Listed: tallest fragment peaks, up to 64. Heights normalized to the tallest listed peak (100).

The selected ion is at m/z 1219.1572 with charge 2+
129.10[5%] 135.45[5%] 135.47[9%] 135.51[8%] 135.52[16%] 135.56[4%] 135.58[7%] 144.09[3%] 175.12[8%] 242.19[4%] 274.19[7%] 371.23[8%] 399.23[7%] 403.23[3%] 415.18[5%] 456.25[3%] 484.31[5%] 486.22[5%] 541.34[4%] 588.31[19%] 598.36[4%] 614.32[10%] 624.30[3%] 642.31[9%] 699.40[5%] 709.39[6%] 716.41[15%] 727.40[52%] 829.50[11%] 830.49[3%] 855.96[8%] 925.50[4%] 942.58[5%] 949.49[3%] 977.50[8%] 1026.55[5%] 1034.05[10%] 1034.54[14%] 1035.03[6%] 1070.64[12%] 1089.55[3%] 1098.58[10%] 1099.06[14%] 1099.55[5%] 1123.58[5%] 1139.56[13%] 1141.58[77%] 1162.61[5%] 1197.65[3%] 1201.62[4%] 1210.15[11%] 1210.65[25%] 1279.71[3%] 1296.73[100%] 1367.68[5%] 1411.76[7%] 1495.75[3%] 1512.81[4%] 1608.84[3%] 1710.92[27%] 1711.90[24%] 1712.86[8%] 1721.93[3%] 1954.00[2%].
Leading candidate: IKELGGEPTTDPEGAIIKGQEVR [99%]
Modified residues: none
Monoisotopic mass: 2436.2860 Da
Mass error: +5.7 ppm
Explained intensity: 74%
Source protein: Bacterioferritin (bfr, Q72C87)
Taxon: Nitratidesulfovibrio vulgaris
Measured neutral mass: 2436.300 Da
What each peak is: y12 = 1296.73 | b11 = 1141.58 | b7 = 727.40 | y16 = 1710.92 | parent-NH3++ = 1210.65 | y5 = 588.31 | y6 = 716.41 | y20++ 13C = 1034.54 | y10 = 1070.64 | y7 = 829.50 | parent-H2O++ = 1210.15 | y20++ = 1034.05 | y21++ = 1098.58 | y16++ = 855.96 | y1 = 175.12 | b3 = 371.23 | y19++ = 977.50 | y13 = 1411.76 | y2 = 274.19 | b7-H2O = 709.39 | b11-H2O = 1123.58 | a7 = 699.40 | y22++ = 1162.61 | b10 = 1026.55 | y8 = 942.58 | b13 = 1367.68 | b4 = 484.31 | internal-PTTD = 415.18 | b9 = 925.50 | y14 = 1512.81 | b6 = 598.36 | b5 = 541.34 | b2 = 242.19 | y3 = 403.23 | b15 = 1495.75 | y21-H2O++ = 1089.55 | y12-NH3 = 1279.71 | y19 = 1954.00

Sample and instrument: The study covers Nitratidesulfovibrio vulgaris str. Hildenborough and Methanococcus maripaludis S2. The sample: material: whole cells; medium: CCMA medium, anaerobic, 37 °C; time: stationary phase. Digestion: trypsin. MS/MS on Orbitrap Exploris 480, fragmentation by HCD.